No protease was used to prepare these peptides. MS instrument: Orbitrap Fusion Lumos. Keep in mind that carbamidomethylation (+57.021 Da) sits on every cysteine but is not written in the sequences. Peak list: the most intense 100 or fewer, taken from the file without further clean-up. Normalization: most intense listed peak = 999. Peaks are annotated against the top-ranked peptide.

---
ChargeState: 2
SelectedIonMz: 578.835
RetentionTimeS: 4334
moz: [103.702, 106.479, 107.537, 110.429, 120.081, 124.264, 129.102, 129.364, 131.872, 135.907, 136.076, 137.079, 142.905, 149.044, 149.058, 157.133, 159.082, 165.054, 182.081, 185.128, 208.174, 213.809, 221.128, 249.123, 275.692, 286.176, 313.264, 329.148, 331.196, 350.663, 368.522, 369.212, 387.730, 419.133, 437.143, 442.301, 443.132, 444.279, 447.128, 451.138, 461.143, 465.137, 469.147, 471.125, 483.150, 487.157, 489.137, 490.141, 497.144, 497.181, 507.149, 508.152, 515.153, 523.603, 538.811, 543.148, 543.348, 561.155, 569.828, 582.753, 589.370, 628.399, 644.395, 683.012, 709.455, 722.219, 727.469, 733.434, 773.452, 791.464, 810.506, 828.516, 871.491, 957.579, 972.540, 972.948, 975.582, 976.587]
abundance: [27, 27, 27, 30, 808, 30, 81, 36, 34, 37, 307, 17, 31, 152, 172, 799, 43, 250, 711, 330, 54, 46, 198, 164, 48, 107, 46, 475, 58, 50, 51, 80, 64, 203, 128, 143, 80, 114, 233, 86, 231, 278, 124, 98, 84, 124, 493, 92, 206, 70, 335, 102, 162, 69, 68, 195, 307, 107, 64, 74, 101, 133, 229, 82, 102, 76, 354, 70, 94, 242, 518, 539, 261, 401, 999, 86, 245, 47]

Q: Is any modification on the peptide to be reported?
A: No, none.

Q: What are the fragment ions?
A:
120.081 imm(F)
136.076 imm(Y)
137.079 imm(Y) 13C
157.133 a2
182.081 y1
185.128 b2
221.128 internal TF-CO
249.123 internal TF
286.176 b3
329.148 y2
331.196 internal TTK
369.212 b4-H2O
442.301 internal TKLV
444.279 internal LTTK
569.828 p-H2O²⁺
628.399 b6
709.455 b7-H2O
727.469 b7
810.506 b8-H2O
828.516 b8
871.491 y7
957.579 b9-H2O
972.540 y8
975.582 b9
976.587 b9 13C

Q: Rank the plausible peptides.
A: ALTTKLVTFY
Posterior probability: 99%
Not ruled out: none

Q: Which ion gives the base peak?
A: m/z: 972.540 | Ion: y8 | Description: the last 8 residues (TTKLVTFY), charge 1+